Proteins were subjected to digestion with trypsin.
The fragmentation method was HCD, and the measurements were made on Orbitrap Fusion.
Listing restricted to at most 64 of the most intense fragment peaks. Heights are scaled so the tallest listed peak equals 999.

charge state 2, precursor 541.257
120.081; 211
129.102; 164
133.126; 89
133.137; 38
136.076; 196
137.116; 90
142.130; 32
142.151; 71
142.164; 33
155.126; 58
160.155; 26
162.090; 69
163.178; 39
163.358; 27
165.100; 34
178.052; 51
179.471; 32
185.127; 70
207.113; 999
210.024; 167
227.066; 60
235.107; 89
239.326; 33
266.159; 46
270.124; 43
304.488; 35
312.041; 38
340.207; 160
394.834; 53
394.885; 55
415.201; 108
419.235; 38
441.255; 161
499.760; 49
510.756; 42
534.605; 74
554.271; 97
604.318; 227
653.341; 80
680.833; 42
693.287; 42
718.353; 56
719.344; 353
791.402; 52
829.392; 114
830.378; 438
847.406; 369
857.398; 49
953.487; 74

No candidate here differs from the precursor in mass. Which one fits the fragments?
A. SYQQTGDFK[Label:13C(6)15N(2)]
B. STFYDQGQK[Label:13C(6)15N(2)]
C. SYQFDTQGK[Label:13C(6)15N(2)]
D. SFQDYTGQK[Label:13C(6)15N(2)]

SFQDYTGQK[Label:13C(6)15N(2)], choice D.

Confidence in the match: 99%
Annotation: 120.08 imm. F | 136.08 imm. Y | 137.12 y(1)-H2O | 155.13 y(1) | 207.11 a(2) | 235.11 b(2) | 266.16 y(2)-NH3 | 340.21 y(3) | 415.20 y(7)-H2O++ | 441.26 y(4) | 604.32 y(5) | 719.34 y(6) | 829.39 y(7)-H2O | 830.38 y(7)-NH3 | 847.41 y(7)